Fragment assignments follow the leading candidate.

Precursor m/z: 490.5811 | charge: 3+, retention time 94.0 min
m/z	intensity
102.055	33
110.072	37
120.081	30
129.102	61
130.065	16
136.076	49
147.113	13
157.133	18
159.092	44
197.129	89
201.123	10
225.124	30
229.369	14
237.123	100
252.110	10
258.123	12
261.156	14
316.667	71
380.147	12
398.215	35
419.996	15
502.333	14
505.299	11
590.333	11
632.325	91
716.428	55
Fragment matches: y1 (147.113); y2 (261.156); y3 (398.215); y5 (632.325); y5^2+ (316.667); b2 (225.124); y1-H2O (129.102); a2 (197.129); int. HN (252.110); int. WA (258.123); immonium E (102.055); immonium H (110.072); immonium W (159.092)
Putative peptide: (pyro)-QLENWAIPHHNK, 0.90
PTMs: cyclisation to pyroglutamate on the N-terminus
Molecular formula: C67H96N20O18
Explained intensity: 60%
Bond coverage: 5 of 11
From protein: Intersectin-1 (itsn-1, A0A0K3AS36)
Location: 166-177
Protein's organism: Caenorhabditis elegans
Neutral mass: 1468.721 Da

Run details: Organism(s): Caenorhabditis elegans. The digestion used trypsin. Fragmentation: HCD; instrument: Q Exactive HF.